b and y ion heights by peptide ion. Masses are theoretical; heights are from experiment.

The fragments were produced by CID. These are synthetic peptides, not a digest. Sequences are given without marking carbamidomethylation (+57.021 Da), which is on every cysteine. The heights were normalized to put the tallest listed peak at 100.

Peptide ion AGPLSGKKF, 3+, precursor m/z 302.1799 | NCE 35
```
{417.248, 38} y8 2+
{388.737, 100} y7 2+
{340.211, 1} y6 2+
{129.066, 11} b2
```

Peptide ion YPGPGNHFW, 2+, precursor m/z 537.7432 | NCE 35
```
{911.416, 6} y8
{870.389, 31} b8
{814.363, 39} y7
{757.342, 15} y6
{723.321, 77} b7
{660.289, 7} y5
{603.267, 2} y4
{586.262, 3} b6
{489.224, 6} y3
{472.219, 3} b5
{456.212, 100} y8 2+
{435.698, 61} b8 2+
{415.198, 1} b4
{407.685, 48} y7 2+
{379.174, 6} y6 2+
{362.164, 19} b7 2+
{352.166, 41} y2
{318.145, 9} b3
{302.137, 1} y4 2+
{261.123, 14} b2
{205.097, 21} y1
```

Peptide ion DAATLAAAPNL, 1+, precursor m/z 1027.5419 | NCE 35
```
{912.515, 1} y10
{896.447, 11} b10
{782.404, 2} b9
{770.441, 2} y8
{685.352, 100} b8
{669.393, 3} y7
{614.314, 14} b7
{556.309, 3} y6
{543.277, 5} b6
{485.272, 2} y5
{414.235, 5} y4
{343.198, 3} y3
```

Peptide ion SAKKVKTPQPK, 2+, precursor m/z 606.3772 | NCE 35
```
{1065.641, 10} b10
{968.589, 40} b9
{925.583, 60} y8
{840.530, 20} b8
{797.488, 100} y7
{743.477, 10} b7
{698.420, 70} y6
{642.430, 20} b6
{570.325, 50} y5
{533.324, 40} b10 2+
{527.343, 60} y9 2+
{514.335, 40} b5
{469.277, 30} y4
{463.295, 20} y8 2+
{420.769, 60} b8 2+
{415.266, 20} b4
{244.166, 20} y2
```

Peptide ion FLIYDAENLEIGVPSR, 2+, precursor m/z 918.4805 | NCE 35
```
{1661.842, 4} b15
{1575.801, 2} y14
{1574.810, 2} b14
{1477.757, 100} b13
{1462.717, 11} y13
{1378.689, 18} b12
{1321.667, 35} b11
{1299.654, 10} y12
{1208.583, 19} b10
{1184.627, 5} y11
{1113.590, 9} y10
{1079.541, 12} b9
{984.547, 12} y9
{966.457, 4} b8
{870.504, 11} y8
{852.414, 18} b7
{844.946, 8} y15 2+
{788.404, 7} y14 2+
{757.420, 18} y7
{731.862, 4} y13 2+
{723.371, 4} b6
{652.334, 7} b5
{650.331, 1} y12 2+
{628.378, 34} y6
{557.299, 4} y10 2+
{537.307, 2} b4
{515.294, 63} y5
{492.777, 2} y9 2+
{458.272, 18} y4
{374.244, 4} b3
{359.204, 88} y3
```

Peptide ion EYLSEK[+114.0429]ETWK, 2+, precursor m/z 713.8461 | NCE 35
```
{1297.642, 4} y9
{1280.579, 17} b9
{1134.579, 25} y8
{1094.500, 8} b8
{1021.495, 100} y7
{993.452, 12} b7
{934.463, 31} y6
{864.410, 15} b6
{805.420, 55} y5
{649.325, 24} y9 2+
{640.793, 12} b9 2+
{622.272, 7} b5
{567.793, 93} y8 2+
{563.282, 34} y4
{511.251, 39} y7 2+
{493.229, 6} b4
{467.735, 8} y6 2+
{434.240, 33} y3
{406.197, 12} b3
{403.214, 6} y5 2+
{333.192, 17} y2
{293.113, 20} b2
```

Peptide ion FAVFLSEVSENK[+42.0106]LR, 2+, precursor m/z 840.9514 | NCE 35
```
{1506.784, 20} b13
{1393.700, 14} b12
{1363.722, 9} y11
{1223.594, 7} b11
{1216.653, 16} y10
{1109.551, 9} b10
{1103.569, 60} y9
{1016.537, 24} y8
{980.509, 9} b9
{893.477, 38} b8
{887.495, 48} y7
{794.408, 20} b7
{788.426, 100} y6
{731.899, 5} y12 2+
{701.394, 35} y5
{697.354, 2} b12 2+
{682.364, 9} y11 2+
{665.366, 6} b6
{608.830, 1} y10 2+
{578.334, 15} b5
{572.352, 40} y4
{552.288, 1} y9 2+
{465.250, 4} b4
{458.309, 11} y3
{318.181, 5} b3
{288.203, 9} y2
```